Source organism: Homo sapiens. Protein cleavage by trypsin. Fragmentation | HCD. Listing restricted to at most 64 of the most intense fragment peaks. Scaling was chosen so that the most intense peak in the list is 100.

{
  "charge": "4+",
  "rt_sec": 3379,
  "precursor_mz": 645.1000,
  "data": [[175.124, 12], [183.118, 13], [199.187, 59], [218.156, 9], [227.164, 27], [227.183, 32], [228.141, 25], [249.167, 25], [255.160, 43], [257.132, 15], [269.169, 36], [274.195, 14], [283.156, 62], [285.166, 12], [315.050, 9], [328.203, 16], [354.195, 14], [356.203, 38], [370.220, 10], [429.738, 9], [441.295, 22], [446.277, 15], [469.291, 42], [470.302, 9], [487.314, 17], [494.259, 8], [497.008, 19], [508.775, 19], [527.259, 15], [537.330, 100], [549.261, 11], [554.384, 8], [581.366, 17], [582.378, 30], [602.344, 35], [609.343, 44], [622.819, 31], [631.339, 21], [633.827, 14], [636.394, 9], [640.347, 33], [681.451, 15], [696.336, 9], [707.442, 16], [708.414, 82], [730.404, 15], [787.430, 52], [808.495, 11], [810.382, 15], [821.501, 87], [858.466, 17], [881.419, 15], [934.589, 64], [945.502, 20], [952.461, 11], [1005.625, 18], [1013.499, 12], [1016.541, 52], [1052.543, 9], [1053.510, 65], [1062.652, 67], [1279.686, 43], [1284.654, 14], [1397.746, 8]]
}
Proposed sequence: YRAITSAYYRGAVGALLVYDIAK(carb)
Reliability: uncertain
Neutral mass: 2576.371 Da
Peaks accounted for: b11-H2O 1284.65